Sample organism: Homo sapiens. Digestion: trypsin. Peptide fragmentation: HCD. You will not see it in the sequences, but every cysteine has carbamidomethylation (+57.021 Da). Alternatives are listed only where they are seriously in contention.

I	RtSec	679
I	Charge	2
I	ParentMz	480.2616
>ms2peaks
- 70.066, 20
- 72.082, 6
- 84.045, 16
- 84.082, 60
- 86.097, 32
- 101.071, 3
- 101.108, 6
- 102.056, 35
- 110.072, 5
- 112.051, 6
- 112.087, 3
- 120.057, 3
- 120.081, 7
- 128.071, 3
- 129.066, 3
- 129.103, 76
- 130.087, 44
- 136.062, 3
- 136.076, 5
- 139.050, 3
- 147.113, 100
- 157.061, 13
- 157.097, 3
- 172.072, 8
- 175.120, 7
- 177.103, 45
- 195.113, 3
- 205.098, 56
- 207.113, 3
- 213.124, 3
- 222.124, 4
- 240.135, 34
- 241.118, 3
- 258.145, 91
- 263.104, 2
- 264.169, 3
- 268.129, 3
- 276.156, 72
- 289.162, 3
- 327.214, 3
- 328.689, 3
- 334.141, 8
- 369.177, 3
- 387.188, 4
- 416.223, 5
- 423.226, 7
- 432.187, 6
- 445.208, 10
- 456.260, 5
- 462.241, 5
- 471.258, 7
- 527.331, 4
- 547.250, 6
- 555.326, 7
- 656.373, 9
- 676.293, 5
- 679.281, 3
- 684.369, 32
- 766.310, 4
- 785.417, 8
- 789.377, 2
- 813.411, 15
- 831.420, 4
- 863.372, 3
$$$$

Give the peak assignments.
y1 +K (147.11); y2 +E (276.16); b3 +LGR (327.21); b4 +E (456.26); b5 +V (555.33); b6 +E (684.37); b7 +E (813.41); y1-H2O (129.10); y1-NH3 (130.09); y2-H2O (258.15); y3-H2O (387.19); a5 (527.33); a6 (656.37); a7 (785.42); p-H2O++ (471.26); imm. V (72.08); imm. E-H2O (84.05); imm. K-NH3 (84.08); imm. L/I (86.10); imm. K (101.11); imm. E (102.06); imm. R-NH3 (112.09)

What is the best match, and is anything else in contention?
- LGREVEEK - 0.99

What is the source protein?
Lon protease homolog, mitochondrial (LONP1, P36776), residues 379 to 386.

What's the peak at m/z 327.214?
The identity of the m/z 327.214 peak is b3: the first 3 residues (LGR), charge 1+.